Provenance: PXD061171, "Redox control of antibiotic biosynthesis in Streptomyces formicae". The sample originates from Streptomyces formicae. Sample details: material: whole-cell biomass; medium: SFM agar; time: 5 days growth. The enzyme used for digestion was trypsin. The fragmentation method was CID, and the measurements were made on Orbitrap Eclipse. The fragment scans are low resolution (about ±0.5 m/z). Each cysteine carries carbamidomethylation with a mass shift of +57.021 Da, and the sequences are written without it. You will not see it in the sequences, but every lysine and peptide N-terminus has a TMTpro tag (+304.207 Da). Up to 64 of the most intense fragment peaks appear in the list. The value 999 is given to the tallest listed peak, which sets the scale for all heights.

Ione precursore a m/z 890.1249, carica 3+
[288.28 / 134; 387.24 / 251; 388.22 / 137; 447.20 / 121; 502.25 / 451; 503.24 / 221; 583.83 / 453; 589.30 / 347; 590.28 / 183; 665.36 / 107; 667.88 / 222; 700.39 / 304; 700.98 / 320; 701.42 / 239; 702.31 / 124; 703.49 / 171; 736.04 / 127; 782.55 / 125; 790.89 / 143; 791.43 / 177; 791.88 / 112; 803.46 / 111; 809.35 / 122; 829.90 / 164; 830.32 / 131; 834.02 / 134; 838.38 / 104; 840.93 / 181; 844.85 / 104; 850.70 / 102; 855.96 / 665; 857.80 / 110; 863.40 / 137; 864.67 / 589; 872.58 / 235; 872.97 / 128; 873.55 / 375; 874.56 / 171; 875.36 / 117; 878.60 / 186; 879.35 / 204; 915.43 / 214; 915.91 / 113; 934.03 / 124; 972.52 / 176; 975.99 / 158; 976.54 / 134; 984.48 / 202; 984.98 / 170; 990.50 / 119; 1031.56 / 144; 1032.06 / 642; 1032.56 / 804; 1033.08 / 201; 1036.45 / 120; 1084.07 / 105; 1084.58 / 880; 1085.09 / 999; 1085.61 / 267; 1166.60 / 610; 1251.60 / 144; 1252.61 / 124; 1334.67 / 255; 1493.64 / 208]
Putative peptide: ALLTSTPEGATAYVDATLSDPDR [fairly confident]
PTMs: only the fixed ones
Molecular formula: C109[13C]7H187N27[15N]2O42
Calculated mass: 2667.3564 Da
Precursor mass error: -1.3 ppm
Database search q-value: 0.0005
Protein: S-adenosyl methyltransferase (KY5_7088, A0A291QKR7)
Protein positions: 123-145
Taxon: Streptomyces formicae
What each peak is:
mz,ion
502.25,y4+
873.55,b6-H2O+
589.30,y5+
700.39,b12-H2O++
387.24,y3+
984.48,b17++
840.93,y16++ or b14++
791.43,b13++
972.52,y9-NH3+
703.49,b4+
1031.56,b18-H2O++
1251.60,y11+
1252.61,y11+ isotope
803.46,y7+
1084.07,b19++